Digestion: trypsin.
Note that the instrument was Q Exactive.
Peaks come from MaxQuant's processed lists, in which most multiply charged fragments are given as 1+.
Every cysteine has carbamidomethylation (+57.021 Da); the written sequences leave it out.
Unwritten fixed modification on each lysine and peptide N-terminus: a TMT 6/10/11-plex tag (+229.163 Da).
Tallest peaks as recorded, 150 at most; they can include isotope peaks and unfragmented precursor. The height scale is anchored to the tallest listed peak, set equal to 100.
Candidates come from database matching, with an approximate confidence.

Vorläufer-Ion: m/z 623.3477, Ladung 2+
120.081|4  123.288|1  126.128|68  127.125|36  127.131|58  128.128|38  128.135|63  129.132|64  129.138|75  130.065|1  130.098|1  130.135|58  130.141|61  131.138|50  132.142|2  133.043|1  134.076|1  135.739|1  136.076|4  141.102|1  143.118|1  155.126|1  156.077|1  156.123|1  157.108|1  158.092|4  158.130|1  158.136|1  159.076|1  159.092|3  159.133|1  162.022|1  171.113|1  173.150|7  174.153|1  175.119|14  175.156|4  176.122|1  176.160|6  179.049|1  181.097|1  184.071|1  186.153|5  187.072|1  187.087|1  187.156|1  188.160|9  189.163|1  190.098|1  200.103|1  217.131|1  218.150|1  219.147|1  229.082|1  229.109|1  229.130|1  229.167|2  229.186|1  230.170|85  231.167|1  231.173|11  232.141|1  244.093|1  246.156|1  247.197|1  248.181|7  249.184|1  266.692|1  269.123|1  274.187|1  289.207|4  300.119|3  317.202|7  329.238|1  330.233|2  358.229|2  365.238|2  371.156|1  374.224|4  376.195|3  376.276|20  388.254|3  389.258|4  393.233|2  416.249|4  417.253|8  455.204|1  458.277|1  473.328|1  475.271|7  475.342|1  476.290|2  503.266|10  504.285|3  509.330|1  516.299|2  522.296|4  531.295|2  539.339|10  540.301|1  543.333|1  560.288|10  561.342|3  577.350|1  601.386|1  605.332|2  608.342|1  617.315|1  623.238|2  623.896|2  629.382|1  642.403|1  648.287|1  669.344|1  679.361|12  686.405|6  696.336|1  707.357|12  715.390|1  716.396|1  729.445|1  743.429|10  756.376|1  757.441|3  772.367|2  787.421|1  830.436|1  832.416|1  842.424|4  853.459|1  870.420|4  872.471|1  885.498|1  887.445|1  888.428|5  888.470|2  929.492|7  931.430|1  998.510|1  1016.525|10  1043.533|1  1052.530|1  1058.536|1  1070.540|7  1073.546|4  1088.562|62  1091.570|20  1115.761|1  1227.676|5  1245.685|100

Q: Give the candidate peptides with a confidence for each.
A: SGEGFYK 0.98

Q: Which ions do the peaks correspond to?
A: F immonium (120.081); reporter ion (126.128); reporter ion (127.125); reporter ion (127.131); reporter ion (128.128); reporter ion (128.135); reporter ion (129.132); reporter ion (129.138); reporter ion (130.135); reporter ion (130.141); reporter ion (131.138); reporter ion isotope (132.142); Y immonium (136.076); cleaved tag (230.170); cleaved tag isotope (231.173); internal GEG (244.093); a1 (289.207); b1 (317.202); b2 (374.224); y1 (376.276); a3 (475.271); b3 (503.266); y2 (539.339); b4 (560.288); a5 (679.361); y3 (686.405); b5 (707.357); y4 (743.429); a6 (842.424); b6 (870.420); y5 (872.471); y6 (929.492); prec (1245.685)